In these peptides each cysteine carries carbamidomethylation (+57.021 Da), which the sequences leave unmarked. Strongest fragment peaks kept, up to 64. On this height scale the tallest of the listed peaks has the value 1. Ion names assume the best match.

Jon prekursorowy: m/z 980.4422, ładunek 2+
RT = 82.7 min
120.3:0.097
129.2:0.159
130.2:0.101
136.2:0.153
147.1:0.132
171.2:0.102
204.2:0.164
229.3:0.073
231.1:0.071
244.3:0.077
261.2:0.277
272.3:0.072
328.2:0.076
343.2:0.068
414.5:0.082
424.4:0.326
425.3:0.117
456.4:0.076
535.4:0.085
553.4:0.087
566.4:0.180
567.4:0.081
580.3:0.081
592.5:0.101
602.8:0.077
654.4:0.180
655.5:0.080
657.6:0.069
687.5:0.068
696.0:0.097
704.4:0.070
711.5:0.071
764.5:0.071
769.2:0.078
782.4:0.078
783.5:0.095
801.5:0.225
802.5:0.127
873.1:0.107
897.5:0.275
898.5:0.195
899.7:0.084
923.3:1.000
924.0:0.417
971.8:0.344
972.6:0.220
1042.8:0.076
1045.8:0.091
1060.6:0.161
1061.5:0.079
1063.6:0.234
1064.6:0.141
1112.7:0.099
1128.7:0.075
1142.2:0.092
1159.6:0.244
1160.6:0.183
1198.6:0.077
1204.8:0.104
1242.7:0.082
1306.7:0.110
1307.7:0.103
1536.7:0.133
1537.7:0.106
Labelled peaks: 147.1 -> y1, 204.2 -> y2, 261.2 -> y3, 424.4 -> y4, 553.4 -> y5, 654.4 -> y6, 801.5 -> y7, 1063.6 -> y9, 923.3 -> y15^2+, 711.5 -> b5, 782.4 -> b6, 897.5 -> b7, 1060.6 -> b8, 1159.6 -> b9, 580.3 -> b9^2+, 1306.7 -> b10, 704.4 -> b11^2+, 1536.7 -> b12, 129.2 -> y1-H2O, 244.3 -> y3-NH3, 535.4 -> y5-H2O, 783.5 -> y7-H2O, 764.5 -> b6-H2O, 971.8 -> parent-H2O^2+, 120.3 -> F immonium, 136.2 -> Y immonium, 425.3 -> y4 13C, 655.5 -> y6 13C, 802.5 -> y7 13C, 898.5 -> b7 13C, 1061.5 -> b8 13C, 1064.6 -> y9 13C, 1307.7 -> b10 13C, 1537.7 -> b12 13C
Best candidate: DFREYADYVFTEYGGK [99%]
Chemical formula: C91H122N20O29
Theoretical neutral mass: 1958.8687 Da
Error: +0.6 ppm
Backbone bonds with an ion: 12 of 15
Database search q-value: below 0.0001

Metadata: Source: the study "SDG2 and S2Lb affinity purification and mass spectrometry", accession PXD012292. Source species: Arabidopsis thaliana. Sample details: material: seedlings; time: 10 days old. Cleaved with trypsin. The spectra were recorded on Orbitrap Fusion. Fragment m/z values are accurate only to about 0.5.